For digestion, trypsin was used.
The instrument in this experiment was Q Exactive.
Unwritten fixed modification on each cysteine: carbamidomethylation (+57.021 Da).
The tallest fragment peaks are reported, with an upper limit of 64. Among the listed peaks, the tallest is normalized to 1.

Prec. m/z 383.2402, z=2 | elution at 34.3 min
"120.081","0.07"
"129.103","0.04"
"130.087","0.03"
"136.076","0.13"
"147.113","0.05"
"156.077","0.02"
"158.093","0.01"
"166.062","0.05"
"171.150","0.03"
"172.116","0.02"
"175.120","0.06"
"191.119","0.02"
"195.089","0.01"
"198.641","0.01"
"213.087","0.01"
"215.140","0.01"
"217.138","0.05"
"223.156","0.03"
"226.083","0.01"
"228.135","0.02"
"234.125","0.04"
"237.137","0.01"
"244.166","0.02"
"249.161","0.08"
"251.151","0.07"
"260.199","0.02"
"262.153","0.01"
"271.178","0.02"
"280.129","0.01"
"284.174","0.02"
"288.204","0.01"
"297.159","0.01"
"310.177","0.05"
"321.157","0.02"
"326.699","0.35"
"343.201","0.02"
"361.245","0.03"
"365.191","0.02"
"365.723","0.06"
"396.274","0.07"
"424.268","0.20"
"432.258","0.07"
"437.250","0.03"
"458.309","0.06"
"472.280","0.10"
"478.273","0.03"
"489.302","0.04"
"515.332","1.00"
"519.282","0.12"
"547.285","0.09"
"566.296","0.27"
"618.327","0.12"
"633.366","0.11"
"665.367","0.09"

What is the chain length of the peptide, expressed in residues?
7 amino acid residues.

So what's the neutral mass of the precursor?
Mass (neutral) 764.466 Da, computed as (m/z − 1.00728) × 2.

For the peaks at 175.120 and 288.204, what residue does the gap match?
That is a gap of 113.084, so it matches leucine or isoleucine (L/I) (residue mass 113.084).

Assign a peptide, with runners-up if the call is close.
IHGGILR (0.98)

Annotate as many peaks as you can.
158.093 y1-NH3
175.120 y1
195.089 internal HG
223.156 a2
228.135 internal GGI
251.151 b2
271.178 y2-NH3
288.204 y2
326.699 y6^2
365.191 b4
458.309 y4
515.332 y5